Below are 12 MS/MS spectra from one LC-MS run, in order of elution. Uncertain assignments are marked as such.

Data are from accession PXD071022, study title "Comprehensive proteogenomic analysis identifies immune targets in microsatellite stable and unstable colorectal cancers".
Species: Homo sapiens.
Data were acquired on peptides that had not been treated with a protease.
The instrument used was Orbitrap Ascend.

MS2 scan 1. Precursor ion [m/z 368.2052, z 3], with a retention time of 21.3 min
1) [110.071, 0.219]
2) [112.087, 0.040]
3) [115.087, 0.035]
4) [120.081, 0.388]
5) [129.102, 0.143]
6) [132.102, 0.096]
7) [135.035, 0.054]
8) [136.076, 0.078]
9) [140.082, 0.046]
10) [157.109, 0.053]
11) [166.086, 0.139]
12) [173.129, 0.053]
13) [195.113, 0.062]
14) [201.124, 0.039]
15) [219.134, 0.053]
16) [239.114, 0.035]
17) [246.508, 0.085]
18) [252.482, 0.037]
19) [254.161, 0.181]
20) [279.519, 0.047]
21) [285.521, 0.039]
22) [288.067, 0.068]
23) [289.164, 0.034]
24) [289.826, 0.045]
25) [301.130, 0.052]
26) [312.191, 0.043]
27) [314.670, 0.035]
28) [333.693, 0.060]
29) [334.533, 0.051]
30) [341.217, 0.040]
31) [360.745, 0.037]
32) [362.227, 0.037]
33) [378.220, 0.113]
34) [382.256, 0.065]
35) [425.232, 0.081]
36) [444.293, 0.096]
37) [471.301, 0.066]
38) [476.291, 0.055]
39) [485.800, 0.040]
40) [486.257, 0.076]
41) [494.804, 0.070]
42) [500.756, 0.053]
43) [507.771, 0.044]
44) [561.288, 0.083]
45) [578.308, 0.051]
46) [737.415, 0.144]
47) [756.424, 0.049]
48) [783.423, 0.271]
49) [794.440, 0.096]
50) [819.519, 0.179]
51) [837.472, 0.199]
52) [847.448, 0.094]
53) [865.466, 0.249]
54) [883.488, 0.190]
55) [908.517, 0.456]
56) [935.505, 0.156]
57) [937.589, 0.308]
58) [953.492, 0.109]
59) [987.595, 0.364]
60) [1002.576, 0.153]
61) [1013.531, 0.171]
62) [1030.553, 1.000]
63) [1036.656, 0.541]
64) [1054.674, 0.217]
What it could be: {"RPKTYHTSL": 0.99}
Calculated monoisotopic mass: 1101.5931 Da
Precursor error: +0.6 ppm
Protein: DDB1- and CUL4-associated factor 15 (DCAF15, Q66K64)
Protein's organism: Homo sapiens
Interpreted peaks: 132.102 = y1, 219.134 = y2, 425.232 = y7 2+, 254.161 = b2, 382.256 = b3, 783.423 = b6, 486.257 = b8 2+, 201.124 = y2-H2O, 953.492 = b8-H2O, 110.071 = H immonium, 112.087 = R-NH3 immonium, 136.076 = Y immonium

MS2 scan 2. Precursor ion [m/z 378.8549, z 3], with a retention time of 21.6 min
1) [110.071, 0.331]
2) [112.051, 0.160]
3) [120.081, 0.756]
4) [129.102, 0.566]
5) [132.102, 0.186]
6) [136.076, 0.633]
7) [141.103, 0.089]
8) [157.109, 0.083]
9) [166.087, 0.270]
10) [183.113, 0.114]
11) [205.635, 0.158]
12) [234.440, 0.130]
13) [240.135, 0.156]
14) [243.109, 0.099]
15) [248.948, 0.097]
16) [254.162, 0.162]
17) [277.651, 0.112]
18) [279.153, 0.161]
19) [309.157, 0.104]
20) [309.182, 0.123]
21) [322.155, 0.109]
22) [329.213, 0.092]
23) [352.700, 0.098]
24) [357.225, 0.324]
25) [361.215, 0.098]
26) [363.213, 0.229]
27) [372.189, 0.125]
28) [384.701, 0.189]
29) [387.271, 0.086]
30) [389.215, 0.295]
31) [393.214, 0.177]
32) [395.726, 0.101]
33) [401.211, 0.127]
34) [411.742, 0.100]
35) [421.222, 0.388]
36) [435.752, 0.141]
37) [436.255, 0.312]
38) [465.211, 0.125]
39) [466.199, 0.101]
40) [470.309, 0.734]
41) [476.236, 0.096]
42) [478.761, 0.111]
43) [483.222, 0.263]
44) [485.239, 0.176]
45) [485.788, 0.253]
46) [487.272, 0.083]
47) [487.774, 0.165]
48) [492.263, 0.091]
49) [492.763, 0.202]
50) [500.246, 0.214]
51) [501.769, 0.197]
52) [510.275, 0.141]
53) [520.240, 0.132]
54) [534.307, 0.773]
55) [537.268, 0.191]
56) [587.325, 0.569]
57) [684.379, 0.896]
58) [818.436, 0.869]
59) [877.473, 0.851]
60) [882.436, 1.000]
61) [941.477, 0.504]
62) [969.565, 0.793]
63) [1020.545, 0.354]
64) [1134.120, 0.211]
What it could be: {"RPRM[Oxidation]PNNSF": 0.99}
Calculated monoisotopic mass: 1133.5400 Da
Precursor error: +2.5 ppm
Protein: Nuclear receptor coactivator 1 (NCOA1, Q15788)
Protein's organism: Homo sapiens
Interpreted peaks: 166.087 = y1, 254.162 = b2, 205.635 = b3 2+, 279.153 = b4 2+, 384.701 = b6 2+, 882.436 = b7, 485.239 = b8 2+, 818.436 = b7-CH4SO, 476.236 = b8-H2O 2+, 120.081 = F immonium

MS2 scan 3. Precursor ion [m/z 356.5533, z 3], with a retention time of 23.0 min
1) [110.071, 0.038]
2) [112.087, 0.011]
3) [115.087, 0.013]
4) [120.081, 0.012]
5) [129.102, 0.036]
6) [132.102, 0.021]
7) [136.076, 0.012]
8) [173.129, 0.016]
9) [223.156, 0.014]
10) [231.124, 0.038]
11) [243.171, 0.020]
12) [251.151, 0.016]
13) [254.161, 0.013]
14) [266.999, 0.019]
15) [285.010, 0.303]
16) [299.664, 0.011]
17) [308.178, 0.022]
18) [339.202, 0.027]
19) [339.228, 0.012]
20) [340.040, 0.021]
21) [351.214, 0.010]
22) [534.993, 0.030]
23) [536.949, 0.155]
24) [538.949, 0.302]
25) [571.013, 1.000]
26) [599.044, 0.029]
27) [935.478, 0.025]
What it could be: {"RPPRRVSSL": 0.80, "RPPRKGMLL": 0.05}
Another sequence also explains some of the peaks.
Interpreted peaks (first sequence): 132.102 = y1, 254.161 = b2, 351.214 = b3, 112.087 = R-NH3 immonium

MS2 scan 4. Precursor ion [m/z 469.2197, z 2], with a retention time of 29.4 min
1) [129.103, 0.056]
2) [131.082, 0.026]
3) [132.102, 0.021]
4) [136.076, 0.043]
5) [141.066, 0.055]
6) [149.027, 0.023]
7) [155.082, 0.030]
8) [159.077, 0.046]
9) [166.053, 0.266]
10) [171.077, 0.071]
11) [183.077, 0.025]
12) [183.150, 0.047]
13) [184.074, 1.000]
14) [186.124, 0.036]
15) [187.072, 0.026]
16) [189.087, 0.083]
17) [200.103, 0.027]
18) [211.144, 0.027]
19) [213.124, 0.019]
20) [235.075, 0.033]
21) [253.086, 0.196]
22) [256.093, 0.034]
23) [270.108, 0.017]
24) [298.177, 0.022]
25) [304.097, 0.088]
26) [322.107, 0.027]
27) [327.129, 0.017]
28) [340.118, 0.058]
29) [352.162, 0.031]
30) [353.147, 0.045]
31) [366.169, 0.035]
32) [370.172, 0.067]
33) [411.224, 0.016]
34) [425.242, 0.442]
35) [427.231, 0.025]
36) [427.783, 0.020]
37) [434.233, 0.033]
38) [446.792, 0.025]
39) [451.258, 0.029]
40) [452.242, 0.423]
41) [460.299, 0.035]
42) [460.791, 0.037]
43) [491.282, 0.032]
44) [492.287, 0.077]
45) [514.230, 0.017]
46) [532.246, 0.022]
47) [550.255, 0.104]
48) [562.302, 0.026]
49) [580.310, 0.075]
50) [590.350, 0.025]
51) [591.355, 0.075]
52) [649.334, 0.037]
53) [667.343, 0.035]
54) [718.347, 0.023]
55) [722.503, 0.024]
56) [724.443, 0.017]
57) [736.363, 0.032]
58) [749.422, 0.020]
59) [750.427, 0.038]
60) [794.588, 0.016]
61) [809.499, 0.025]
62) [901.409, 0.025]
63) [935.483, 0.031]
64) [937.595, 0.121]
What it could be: {"QASTPLSSM[Oxidation]": 0.99}
Calculated monoisotopic mass: 936.4222 Da
Precursor error: +2.8 ppm
Protein: Endothelial PAS domain-containing protein 1 (EPAS1, Q99814)
Protein's organism: Homo sapiens
Interpreted peaks: 166.053 = y1, 253.086 = y2, 340.118 = y3, 550.255 = y5, 200.103 = b2, 189.087 = y2-CH4SO, 235.075 = y2-H2O, 322.107 = y3-H2O, 532.246 = y5-H2O, 183.077 = b2-NH3, 270.108 = b3-NH3, 370.172 = b4-H2O, 580.310 = b6-H2O, 667.343 = b7-H2O, 298.177 = internal PLS

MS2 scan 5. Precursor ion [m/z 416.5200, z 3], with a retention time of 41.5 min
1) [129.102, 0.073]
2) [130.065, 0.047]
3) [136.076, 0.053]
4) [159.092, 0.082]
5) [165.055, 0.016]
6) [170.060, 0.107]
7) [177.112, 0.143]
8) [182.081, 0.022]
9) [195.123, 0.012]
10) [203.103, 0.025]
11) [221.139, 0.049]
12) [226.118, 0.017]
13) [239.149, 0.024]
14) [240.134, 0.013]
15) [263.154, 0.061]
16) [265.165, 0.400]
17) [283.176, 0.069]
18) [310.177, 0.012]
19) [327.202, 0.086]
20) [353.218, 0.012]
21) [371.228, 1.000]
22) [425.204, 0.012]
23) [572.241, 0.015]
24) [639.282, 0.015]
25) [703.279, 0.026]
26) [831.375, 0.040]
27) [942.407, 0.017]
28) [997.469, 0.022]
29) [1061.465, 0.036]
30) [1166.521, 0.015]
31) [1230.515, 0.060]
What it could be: {"WTEKMM[Oxidation]DKY": 0.85}
Calculated monoisotopic mass: 1246.5362 Da
Precursor error: +1.6 ppm
Protein: Mast cell carboxypeptidase A (CPA3, P15088)
Protein's organism: Homo sapiens
Interpreted peaks: 182.081 = y1, 310.177 = y2, 425.204 = y3, 572.241 = y4, 703.279 = y5, 831.375 = y6, 1061.465 = y8, 639.282 = y5-CH4SO, 942.407 = y7-H2O, 997.469 = y8-CH4SO, 136.076 = Y immonium, 159.092 = W immonium

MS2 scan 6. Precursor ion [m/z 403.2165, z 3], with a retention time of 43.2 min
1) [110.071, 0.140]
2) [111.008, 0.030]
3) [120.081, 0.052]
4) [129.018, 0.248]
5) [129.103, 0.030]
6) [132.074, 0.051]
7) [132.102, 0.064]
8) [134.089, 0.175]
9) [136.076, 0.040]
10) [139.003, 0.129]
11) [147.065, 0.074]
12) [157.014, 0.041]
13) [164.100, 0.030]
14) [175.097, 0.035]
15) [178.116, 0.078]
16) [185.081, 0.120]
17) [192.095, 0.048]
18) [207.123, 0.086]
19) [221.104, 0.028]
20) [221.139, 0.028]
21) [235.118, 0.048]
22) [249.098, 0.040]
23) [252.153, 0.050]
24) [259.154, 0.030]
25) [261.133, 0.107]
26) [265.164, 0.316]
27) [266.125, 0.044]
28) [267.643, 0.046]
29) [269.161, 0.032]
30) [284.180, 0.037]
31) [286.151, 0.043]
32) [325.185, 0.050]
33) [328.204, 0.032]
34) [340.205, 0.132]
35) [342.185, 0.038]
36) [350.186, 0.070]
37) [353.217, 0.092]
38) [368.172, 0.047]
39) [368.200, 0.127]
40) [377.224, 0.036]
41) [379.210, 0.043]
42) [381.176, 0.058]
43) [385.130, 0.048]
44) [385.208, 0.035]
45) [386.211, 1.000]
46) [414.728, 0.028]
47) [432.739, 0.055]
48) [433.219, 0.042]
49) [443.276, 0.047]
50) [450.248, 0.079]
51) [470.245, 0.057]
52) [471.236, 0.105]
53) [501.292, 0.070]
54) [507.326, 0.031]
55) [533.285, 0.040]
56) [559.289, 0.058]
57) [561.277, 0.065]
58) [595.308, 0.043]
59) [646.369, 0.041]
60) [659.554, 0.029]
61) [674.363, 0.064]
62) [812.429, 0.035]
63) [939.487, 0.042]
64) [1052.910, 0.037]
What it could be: {"REFQLHQHL": 0.90}
Calculated monoisotopic mass: 1206.6258 Da
Precursor error: +1.6 ppm
Protein: Neuroendocrine protein 7B2 (SCG5, P05408)
Protein's organism: Homo sapiens
Interpreted peaks: 132.102 = y1, 269.161 = y2, 267.643 = y4 2+, 286.151 = b2, 433.219 = b3, 561.277 = b4, 674.363 = b5, 939.487 = b7, 470.245 = b7 2+, 379.210 = y3-H2O, 533.285 = a4, 646.369 = a5, 110.071 = H immonium, 120.081 = F immonium

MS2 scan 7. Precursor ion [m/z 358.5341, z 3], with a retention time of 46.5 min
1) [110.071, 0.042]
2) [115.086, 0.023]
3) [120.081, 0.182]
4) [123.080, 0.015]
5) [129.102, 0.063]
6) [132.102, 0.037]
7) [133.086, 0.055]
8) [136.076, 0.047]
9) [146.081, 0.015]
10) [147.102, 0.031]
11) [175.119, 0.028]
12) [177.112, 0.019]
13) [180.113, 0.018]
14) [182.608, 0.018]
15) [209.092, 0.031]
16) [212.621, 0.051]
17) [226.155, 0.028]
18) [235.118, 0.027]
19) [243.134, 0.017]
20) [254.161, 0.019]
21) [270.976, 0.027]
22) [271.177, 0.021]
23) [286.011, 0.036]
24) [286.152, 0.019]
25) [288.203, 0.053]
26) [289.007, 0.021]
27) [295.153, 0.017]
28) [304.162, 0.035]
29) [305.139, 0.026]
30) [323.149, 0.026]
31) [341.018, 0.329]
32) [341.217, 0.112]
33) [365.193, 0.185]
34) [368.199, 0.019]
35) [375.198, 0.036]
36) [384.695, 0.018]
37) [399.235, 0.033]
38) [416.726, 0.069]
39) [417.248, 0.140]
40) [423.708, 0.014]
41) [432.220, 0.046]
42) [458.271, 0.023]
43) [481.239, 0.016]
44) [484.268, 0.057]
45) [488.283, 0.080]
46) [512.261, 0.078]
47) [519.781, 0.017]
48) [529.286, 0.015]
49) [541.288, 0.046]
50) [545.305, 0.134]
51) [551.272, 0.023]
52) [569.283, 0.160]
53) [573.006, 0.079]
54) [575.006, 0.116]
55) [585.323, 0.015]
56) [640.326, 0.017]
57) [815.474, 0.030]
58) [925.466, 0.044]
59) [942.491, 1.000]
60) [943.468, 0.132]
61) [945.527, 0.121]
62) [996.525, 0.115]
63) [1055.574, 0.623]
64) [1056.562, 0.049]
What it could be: {"QPRFGAERL": 0.99}
Calculated monoisotopic mass: 1072.5778 Da
Precursor error: +2.5 ppm
Protein: G-protein coupled receptor-associated sorting protein 1 (GPRASP1, Q5JY77)
Protein's organism: Homo sapiens
Interpreted peaks: 132.102 = y1, 288.203 = y2, 417.248 = y3, 488.283 = y4, 545.305 = y5, 945.527 = y8, 529.286 = b4, 942.491 = b8, 271.177 = y2-NH3, 399.235 = y3-H2O, 209.092 = b2-NH3, 365.193 = b3-NH3, 182.608 = b3-H2O 2+, 512.261 = b4-NH3, 569.283 = b5-NH3, 640.326 = b6-NH3, 384.695 = b7-H2O 2+, 925.466 = b8-NH3, 254.161 = internal PR, 286.152 = internal ER, 120.081 = F immonium

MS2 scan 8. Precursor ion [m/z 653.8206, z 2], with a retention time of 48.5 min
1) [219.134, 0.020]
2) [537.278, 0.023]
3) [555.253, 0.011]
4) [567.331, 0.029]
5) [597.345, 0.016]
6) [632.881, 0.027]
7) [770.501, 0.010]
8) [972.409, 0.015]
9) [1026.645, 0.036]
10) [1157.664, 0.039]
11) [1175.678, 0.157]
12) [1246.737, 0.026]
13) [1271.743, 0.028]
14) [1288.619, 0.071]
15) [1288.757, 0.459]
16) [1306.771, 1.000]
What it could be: {"QEEMTKNQVSL": 0.60}
Interpreted peaks: 219.134 = y2, 972.409 = b8-NH3

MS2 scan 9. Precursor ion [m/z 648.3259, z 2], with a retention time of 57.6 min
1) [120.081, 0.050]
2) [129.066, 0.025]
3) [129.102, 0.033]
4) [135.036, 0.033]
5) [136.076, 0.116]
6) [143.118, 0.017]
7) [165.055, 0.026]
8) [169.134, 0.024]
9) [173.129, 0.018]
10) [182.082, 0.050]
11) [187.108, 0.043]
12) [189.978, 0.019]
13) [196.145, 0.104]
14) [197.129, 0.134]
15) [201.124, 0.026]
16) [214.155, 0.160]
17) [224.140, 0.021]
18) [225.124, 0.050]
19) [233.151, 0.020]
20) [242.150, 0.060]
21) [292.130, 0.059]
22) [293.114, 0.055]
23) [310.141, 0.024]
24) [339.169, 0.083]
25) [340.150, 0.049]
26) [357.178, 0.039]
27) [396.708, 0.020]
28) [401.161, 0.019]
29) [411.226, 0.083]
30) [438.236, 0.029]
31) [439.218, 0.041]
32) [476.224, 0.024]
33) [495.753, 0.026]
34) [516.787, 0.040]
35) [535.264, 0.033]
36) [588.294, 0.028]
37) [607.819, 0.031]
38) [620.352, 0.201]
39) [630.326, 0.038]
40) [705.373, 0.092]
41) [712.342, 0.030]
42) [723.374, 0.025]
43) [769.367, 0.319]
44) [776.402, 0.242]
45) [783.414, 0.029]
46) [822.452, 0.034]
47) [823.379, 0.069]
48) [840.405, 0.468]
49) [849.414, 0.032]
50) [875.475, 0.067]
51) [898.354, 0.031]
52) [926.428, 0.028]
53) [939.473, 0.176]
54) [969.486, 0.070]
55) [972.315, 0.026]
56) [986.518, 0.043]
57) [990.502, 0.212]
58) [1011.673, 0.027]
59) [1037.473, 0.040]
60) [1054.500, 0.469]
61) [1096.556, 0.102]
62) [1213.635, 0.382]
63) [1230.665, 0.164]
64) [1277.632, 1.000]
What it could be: {"QLDVAGRVM[Oxidation]QY": 0.99}
Calculated monoisotopic mass: 1294.6340 Da
Precursor error: +2.5 ppm
Protein: Phosphofurin acidic cluster sorting protein 1 (PACS1, Q6VY07)
Protein's organism: Homo sapiens
Interpreted peaks: 182.082 = y1, 310.141 = y2, 712.342 = y5, 769.367 = y6, 840.405 = y7, 939.473 = y8, 1054.500 = y9, 242.150 = b2, 357.178 = b3, 986.518 = b9, 292.130 = y2-H2O, 293.114 = y2-NH3, 705.373 = y6-CH4SO, 776.402 = y7-CH4SO, 823.379 = y7-NH3, 875.475 = y8-CH4SO, 990.502 = y9-CH4SO, 1037.473 = y9-NH3, 224.140 = b2-H2O, 225.124 = b2-NH3, 339.169 = b3-H2O, 340.150 = b3-NH3, 438.236 = b4-H2O, 439.218 = b4-NH3, 723.374 = b7-NH3, 822.452 = b8-NH3, 969.486 = b9-NH3, 1096.556 = b10-H2O, 214.155 = a2, 129.066 = internal AG, 136.076 = Y immonium

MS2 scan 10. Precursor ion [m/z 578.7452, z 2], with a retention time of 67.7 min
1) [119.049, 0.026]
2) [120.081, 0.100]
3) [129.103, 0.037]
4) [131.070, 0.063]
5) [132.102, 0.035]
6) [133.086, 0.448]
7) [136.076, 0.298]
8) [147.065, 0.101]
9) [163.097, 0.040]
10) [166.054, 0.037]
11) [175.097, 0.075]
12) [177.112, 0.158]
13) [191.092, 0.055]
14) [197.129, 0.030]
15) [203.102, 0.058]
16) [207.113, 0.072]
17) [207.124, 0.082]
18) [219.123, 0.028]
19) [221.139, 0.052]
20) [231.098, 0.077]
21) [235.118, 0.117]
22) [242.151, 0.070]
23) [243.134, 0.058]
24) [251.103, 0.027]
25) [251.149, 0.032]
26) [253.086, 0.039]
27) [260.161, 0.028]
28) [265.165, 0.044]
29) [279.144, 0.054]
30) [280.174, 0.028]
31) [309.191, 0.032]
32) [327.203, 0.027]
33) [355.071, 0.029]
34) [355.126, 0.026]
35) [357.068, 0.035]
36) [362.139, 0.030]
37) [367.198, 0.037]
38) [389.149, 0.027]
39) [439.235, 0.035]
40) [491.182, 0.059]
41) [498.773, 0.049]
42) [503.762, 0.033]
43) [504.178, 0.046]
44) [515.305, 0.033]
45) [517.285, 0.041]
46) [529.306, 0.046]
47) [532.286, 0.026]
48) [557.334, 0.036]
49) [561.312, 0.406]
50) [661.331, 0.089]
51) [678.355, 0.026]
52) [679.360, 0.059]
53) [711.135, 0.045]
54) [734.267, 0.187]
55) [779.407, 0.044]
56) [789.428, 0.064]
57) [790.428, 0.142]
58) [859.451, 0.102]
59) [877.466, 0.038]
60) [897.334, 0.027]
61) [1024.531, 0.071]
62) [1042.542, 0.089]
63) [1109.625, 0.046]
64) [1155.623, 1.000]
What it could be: {"TEMEQDYQL": 0.99}
Calculated monoisotopic mass: 1155.4754 Da
Precursor error: +0.4 ppm
Protein: Serglycin (SRGN, P10124)
Protein's organism: Homo sapiens
Interpreted peaks: 132.102 = y1, 260.161 = y2, 231.098 = b2, 362.139 = b3, 491.182 = b4, 734.267 = b6, 897.334 = b7, 242.151 = y2-H2O, 243.134 = y2-NH3, 203.102 = a2, 136.076 = Y immonium

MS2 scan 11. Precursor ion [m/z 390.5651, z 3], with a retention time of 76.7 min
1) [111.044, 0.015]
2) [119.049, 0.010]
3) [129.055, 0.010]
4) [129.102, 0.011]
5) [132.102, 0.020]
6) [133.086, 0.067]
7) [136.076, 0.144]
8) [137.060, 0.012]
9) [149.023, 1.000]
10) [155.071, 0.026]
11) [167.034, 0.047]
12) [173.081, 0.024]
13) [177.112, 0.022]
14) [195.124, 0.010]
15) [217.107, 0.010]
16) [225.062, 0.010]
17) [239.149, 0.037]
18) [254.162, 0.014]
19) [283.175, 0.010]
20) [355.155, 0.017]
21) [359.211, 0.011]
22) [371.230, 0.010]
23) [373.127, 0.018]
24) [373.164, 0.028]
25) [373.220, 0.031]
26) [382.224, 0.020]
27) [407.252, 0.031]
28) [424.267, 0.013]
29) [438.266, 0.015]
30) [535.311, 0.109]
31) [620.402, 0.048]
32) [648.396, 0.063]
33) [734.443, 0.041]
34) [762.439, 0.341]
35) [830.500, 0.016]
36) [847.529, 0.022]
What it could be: {"RLHQINIYL": 0.99}
Calculated monoisotopic mass: 1168.6717 Da
Precursor error: +1.5 ppm
Protein: Polypeptide N-acetylgalactosaminyltransferase 12 (GALNT12, Q8IXK2)
Protein's organism: Homo sapiens
Interpreted peaks: 132.102 = y1, 407.252 = b3, 535.311 = b4, 648.396 = b5, 762.439 = b6, 438.266 = b7 2+, 195.124 = b3-H2O 2+, 620.402 = a5, 734.443 = a6, 136.076 = Y immonium

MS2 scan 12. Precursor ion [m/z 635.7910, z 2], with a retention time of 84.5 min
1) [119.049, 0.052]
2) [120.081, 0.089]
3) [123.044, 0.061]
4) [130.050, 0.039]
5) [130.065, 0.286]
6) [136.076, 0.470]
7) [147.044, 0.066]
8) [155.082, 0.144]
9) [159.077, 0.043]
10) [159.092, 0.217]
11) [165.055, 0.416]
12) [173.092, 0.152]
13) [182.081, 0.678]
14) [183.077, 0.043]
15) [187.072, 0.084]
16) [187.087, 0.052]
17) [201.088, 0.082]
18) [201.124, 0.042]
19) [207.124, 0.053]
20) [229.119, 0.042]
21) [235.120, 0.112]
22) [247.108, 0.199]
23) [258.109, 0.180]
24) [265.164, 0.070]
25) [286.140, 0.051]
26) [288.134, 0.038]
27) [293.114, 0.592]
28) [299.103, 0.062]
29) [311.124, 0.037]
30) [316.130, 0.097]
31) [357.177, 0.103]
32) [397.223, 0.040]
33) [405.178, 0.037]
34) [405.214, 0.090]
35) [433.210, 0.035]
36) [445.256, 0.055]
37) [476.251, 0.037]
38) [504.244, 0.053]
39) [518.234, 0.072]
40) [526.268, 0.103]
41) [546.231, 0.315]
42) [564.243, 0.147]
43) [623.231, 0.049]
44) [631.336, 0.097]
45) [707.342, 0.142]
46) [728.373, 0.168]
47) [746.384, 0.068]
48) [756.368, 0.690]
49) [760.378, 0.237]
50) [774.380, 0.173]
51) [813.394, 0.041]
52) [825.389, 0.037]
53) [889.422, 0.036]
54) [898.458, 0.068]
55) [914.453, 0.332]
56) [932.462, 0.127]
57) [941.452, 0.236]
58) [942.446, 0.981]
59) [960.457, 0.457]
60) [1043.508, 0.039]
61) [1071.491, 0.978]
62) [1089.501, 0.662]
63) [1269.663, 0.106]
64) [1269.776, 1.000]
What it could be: {"EAEPHPLWEY": 0.99}
Calculated monoisotopic mass: 1269.5666 Da
Precursor error: +0.7 ppm
Protein: Protein arginine N-methyltransferase 7 (PRMT7, Q9NVM4)
Protein's organism: Homo sapiens
Interpreted peaks: 182.081 = y1, 311.124 = y2, 707.342 = y5, 941.452 = y7, 201.088 = b2, 564.243 = b5, 774.380 = b7, 960.457 = b8, 1089.501 = b9, 293.114 = y2-H2O, 183.077 = b2-H2O, 546.231 = b5-H2O, 756.368 = b7-H2O, 942.446 = b8-H2O, 1071.491 = b9-H2O, 173.092 = a2, 746.384 = a7, 932.462 = a8, 207.124 = internal PH-CO, 235.120 = internal PH, 288.134 = internal WE-CO, 316.130 = internal WE, 397.223 = internal PLW, 445.256 = internal PHPL, 526.268 = internal PLWE, 631.336 = internal PHPLW, 760.378 = internal PHPLWE, 136.076 = Y immonium, 159.092 = W immonium